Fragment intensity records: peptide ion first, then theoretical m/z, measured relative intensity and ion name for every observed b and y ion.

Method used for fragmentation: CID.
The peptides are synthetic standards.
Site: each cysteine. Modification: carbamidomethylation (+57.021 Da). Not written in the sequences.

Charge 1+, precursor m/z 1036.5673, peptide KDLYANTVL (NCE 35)
> {520.28, 30} = b4
> {591.31, 90} = b5
> {705.36, 80} = b6
> {793.45, 10} = y7
> {806.40, 140} = b7
> {905.47, 999} = b8

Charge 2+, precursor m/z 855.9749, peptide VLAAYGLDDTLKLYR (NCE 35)
> {284.20, 80} = b3
> {338.18, 100} = y2
> {355.23, 50} = b4
> {451.27, 170} = y3
> {518.30, 70} = b5
> {568.82, 20} = y9 2+
> {575.32, 70} = b6
> {579.36, 190} = y4
> {597.33, 130} = y10 2+
> {678.86, 310} = y11 2+
> {687.39, 10} = b13 2+
> {688.40, 60} = b7
> {692.45, 70} = y5
> {714.38, 330} = y12 2+
> {749.90, 709} = y13 2+
> {793.49, 330} = y6
> {803.43, 100} = b8
> {806.44, 160} = y14 2+
> {908.52, 390} = y7
> {918.46, 70} = b9
> {1019.50, 50} = b10
> {1023.55, 519} = y8
> {1132.59, 60} = b11
> {1136.63, 240} = y9
> {1193.65, 999} = y10
> {1260.68, 20} = b12
> {1356.72, 380} = y11
> {1373.77, 90} = b13
> {1427.75, 110} = y12
> {1498.79, 110} = y13
> {1536.83, 60} = b14

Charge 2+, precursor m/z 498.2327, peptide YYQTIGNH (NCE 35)
> {156.08, 40} = y1
> {270.12, 30} = y2
> {327.13, 979} = b2
> {335.17, 70} = y6 2+
> {416.70, 70} = y7 2+
> {440.23, 240} = y4
> {455.19, 240} = b3
> {541.27, 679} = y5
> {556.24, 110} = b4
> {669.33, 999} = y6
> {726.35, 20} = b6
> {832.39, 60} = y7

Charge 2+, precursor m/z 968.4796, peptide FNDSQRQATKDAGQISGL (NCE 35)
> {377.15, 40} = b3
> {389.24, 30} = y4
> {517.30, 50} = y5
> {574.32, 60} = y6
> {592.24, 40} = b5
> {645.36, 190} = y7
> {646.30, 60} = b11 2+
> {672.87, 70} = y13 2+
> {681.82, 70} = b12 2+
> {710.33, 30} = b13 2+
> {736.89, 40} = y14 2+
> {748.34, 380} = b6
> {760.38, 190} = y8
> {774.36, 320} = b14 2+
> {780.41, 999} = y15 2+
> {830.91, 709} = b15 2+
> {837.92, 260} = y16 2+
> {874.42, 340} = b16 2+
> {876.40, 270} = b7
> {888.48, 260} = y9
> {894.95, 60} = y17 2+
> {902.93, 310} = b17 2+
> {947.43, 549} = b8
> {989.53, 130} = y10
> {1048.48, 529} = b9
> {1060.56, 80} = y11
> {1176.58, 729} = b10
> {1188.62, 60} = y12
> {1291.60, 869} = b11
> {1344.72, 110} = y13
> {1362.64, 280} = b12
> {1419.66, 110} = b13
> {1547.72, 40} = b14
> {1559.81, 10} = y15

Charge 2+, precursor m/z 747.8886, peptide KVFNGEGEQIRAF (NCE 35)
> {228.17, 50} = b2
> {237.12, 20} = y2
> {338.18, 10} = b6 2+
> {375.24, 70} = b3
> {393.22, 260} = y3
> {431.21, 20} = b8 2+
> {475.24, 20} = y8 2+
> {489.28, 40} = b4
> {495.24, 20} = b9 2+
> {503.75, 50} = y9 2+
> {506.31, 160} = y4
> {546.30, 20} = b5
> {551.78, 80} = b10 2+
> {560.77, 20} = y10 2+
> {629.83, 480} = b11 2+
> {634.37, 430} = y5
> {665.35, 500} = b12 2+
> {675.35, 230} = b6
> {683.84, 40} = y12 2+
> {732.37, 40} = b7
> {763.41, 80} = y6
> {820.43, 799} = y7
> {861.41, 150} = b8
> {949.47, 190} = y8
> {989.47, 110} = b9
> {1006.50, 629} = y9
> {1102.55, 190} = b10
> {1120.54, 509} = y10
> {1267.61, 999} = y11
> {1366.68, 360} = y12

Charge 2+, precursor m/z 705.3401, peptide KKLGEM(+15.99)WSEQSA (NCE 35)
> {257.20, 45} = b2
> {305.15, 91} = y3
> {370.28, 91} = b3
> {521.22, 91} = y5
> {553.27, 136} = b9 2+
> {556.35, 227} = b5
> {617.30, 818} = b10 2+
> {660.82, 999} = b11 2+
> {854.33, 91} = y7
> {889.46, 272} = b7
> {976.49, 227} = b8
> {1040.40, 91} = y9
> {1105.53, 409} = b9
> {1153.48, 182} = y10
> {1233.59, 91} = b10
> {1281.58, 136} = y11

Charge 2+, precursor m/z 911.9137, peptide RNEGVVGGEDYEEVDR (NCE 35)
> {271.15, 24} = b2
> {290.15, 12} = y2
> {385.20, 24} = b8 2+
> {389.21, 108} = y3
> {400.19, 180} = b3
> {449.72, 24} = b9 2+
> {457.22, 24} = b4
> {507.24, 36} = b10 2+
> {518.26, 180} = y4
> {527.72, 48} = y8 2+
> {556.28, 96} = b5
> {584.74, 12} = y10 2+
> {588.77, 24} = b11 2+
> {647.30, 60} = y5
> {653.29, 36} = b12 2+
> {655.35, 120} = b6
> {683.81, 24} = y12 2+
> {712.37, 84} = b7
> {717.81, 60} = b13 2+
> {767.34, 24} = b14 2+
> {769.40, 96} = b8
> {776.84, 24} = y14 2+
> {810.36, 999} = y6
> {824.86, 84} = b15 2+
> {833.86, 12} = y15 2+
> {898.44, 169} = b9
> {925.39, 144} = y7
> {1013.46, 975} = b10
> {1054.43, 24} = y8
> {1111.45, 48} = y9
> {1168.48, 156} = y10
> {1176.53, 60} = b11
> {1267.54, 84} = y11
> {1305.57, 205} = b12
> {1366.61, 12} = y12
> {1423.63, 229} = y13
> {1434.61, 205} = b13
> {1533.68, 48} = b14
> {1552.68, 24} = y14
> {1648.71, 530} = b15
> {1666.72, 108} = y15

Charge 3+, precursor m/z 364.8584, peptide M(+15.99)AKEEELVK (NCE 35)
> {147.11, 100} = y1
> {246.18, 300} = y2
> {309.18, 100} = y5 2+
> {347.17, 500} = b3
> {359.27, 999} = y3
> {373.70, 100} = y6 2+
> {424.20, 300} = b7 2+
> {437.75, 300} = y7 2+
> {473.73, 500} = b8 2+
> {488.31, 200} = y4

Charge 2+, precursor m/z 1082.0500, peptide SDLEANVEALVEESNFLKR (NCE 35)
> {316.15, 10} = b3
> {416.30, 30} = y3
> {445.19, 30} = b4
> {516.23, 30} = b5
> {563.37, 50} = y4
> {630.27, 40} = b6
> {677.41, 70} = y5
> {717.88, 30} = y12 2+
> {729.34, 150} = b7
> {764.44, 330} = y6
> {767.42, 30} = y13 2+
> {824.44, 100} = y14 2+
> {858.38, 80} = b8
> {859.96, 270} = y15 2+
> {893.48, 370} = y7
> {924.48, 120} = y16 2+
> {929.42, 140} = b9
> {981.02, 769} = y17 2+
> {994.99, 10} = b18 2+
> {1022.53, 919} = y8
> {1038.53, 70} = y18 2+
> {1042.51, 190} = b10
> {1121.59, 779} = y9
> {1141.57, 100} = b11
> {1234.68, 509} = y10
> {1270.62, 50} = b12
> {1305.72, 679} = y11
> {1399.66, 60} = b13
> {1434.76, 999} = y12
> {1486.69, 20} = b14
> {1533.83, 230} = y13
> {1647.87, 180} = y14
> {1718.91, 90} = y15
> {1747.80, 40} = b16
> {1860.89, 20} = b17
> {1988.98, 30} = b18

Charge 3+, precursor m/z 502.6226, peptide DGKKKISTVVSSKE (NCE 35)
> {148.06, 54} = y1
> {173.06, 36} = b2
> {275.15, 36} = y5 2+
> {276.16, 54} = y2
> {279.17, 36} = b5 2+
> {335.72, 54} = b6 2+
> {363.19, 89} = y3
> {379.23, 89} = b7 2+
> {418.72, 18} = y8 2+
> {429.25, 71} = b4
> {429.76, 178} = b8 2+
> {450.22, 357} = y4
> {475.26, 71} = y9 2+
> {479.29, 999} = b9 2+
> {528.82, 392} = b10 2+
> {539.31, 89} = y10 2+
> {549.29, 731} = y5
> {557.34, 54} = b5
> {572.34, 161} = b11 2+
> {603.36, 161} = y11 2+
> {615.86, 303} = b12 2+
> {648.36, 178} = y6
> {667.41, 36} = y12 2+
> {670.42, 589} = b6
> {679.90, 856} = b13 2+
> {695.92, 18} = y13 2+
> {749.40, 54} = y7
> {757.46, 18} = b7
> {836.44, 54} = y8
> {949.52, 18} = y9
> {957.57, 18} = b9

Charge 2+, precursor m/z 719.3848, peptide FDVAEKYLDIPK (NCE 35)
> {244.17, 360} = y2
> {263.10, 70} = b2
> {357.25, 440} = y3
> {362.17, 90} = b3
> {427.21, 20} = b7 2+
> {433.21, 60} = b4
> {438.76, 10} = y7 2+
> {472.28, 80} = y4
> {503.28, 40} = y8 2+
> {538.80, 180} = y9 2+
> {541.26, 20} = b9 2+
> {562.25, 110} = b5
> {585.36, 150} = y5
> {588.34, 999} = y10 2+
> {597.81, 30} = b10 2+
> {646.33, 230} = b11 2+
> {690.35, 250} = b6
> {748.42, 360} = y6
> {853.41, 150} = b7
> {876.52, 400} = y7
> {966.49, 140} = b8
> {1005.56, 280} = y8
> {1076.60, 310} = y9
> {1081.52, 839} = b9
> {1175.67, 60} = y10
> {1194.60, 659} = b10
> {1290.69, 30} = y11
> {1291.66, 30} = b11

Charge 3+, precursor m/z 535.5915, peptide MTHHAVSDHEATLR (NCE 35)
> {175.12, 46} = y1
> {288.20, 15} = y2
> {339.16, 15} = b6 2+
> {363.70, 323} = y6 2+
> {370.15, 77} = b3
> {389.25, 61} = y3
> {421.21, 61} = y7 2+
> {440.19, 46} = b8 2+
> {460.29, 277} = y4
> {464.73, 123} = y8 2+
> {507.21, 61} = b4
> {508.72, 123} = b9 2+
> {514.26, 108} = y9 2+
> {549.78, 215} = y10 2+
> {573.24, 169} = b10 2+
> {578.25, 46} = b5
> {589.33, 277} = y5
> {608.76, 123} = b11 2+
> {618.31, 999} = y11 2+
> {659.29, 31} = b12 2+
> {677.32, 92} = b6
> {686.84, 384} = y12 2+
> {715.83, 31} = b13 2+
> {726.39, 77} = y6
> {737.36, 169} = y13 2+
> {879.38, 108} = b8
> {928.45, 46} = y8
> {1027.52, 46} = y9
> {1098.55, 31} = y10

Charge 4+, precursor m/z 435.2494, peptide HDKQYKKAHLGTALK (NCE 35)
> {130.60, 40} = y2 2+
> {147.11, 70} = y1
> {253.09, 150} = b2
> {255.13, 10} = b4 2+
> {260.20, 30} = y2
> {301.70, 50} = y6 2+
> {331.23, 20} = y3
> {336.66, 30} = b5 2+
> {370.23, 70} = y7 2+
> {379.54, 400} = b9 3+
> {381.19, 50} = b3
> {400.71, 70} = b6 2+
> {405.75, 20} = y8 2+
> {410.58, 20} = y11 3+
> {417.23, 739} = b10 3+
> {453.27, 20} = y12 3+
> {464.75, 20} = b7 2+
> {469.79, 160} = y9 2+
> {489.30, 340} = y5
> {493.60, 829} = b13 3+
> {495.97, 290} = y13 3+
> {500.27, 50} = b8 2+
> {509.25, 20} = b4
> {531.29, 999} = b14 3+
> {533.84, 170} = y10 2+
> {534.31, 200} = y14 3+
> {568.80, 200} = b9 2+
> {602.39, 120} = y6
> {615.37, 70} = y11 2+
> {625.34, 30} = b10 2+
> {653.85, 20} = b11 2+
> {672.31, 30} = b5
> {679.40, 30} = y12 2+
> {704.38, 20} = b12 2+
> {739.90, 220} = b13 2+
> {810.48, 10} = y8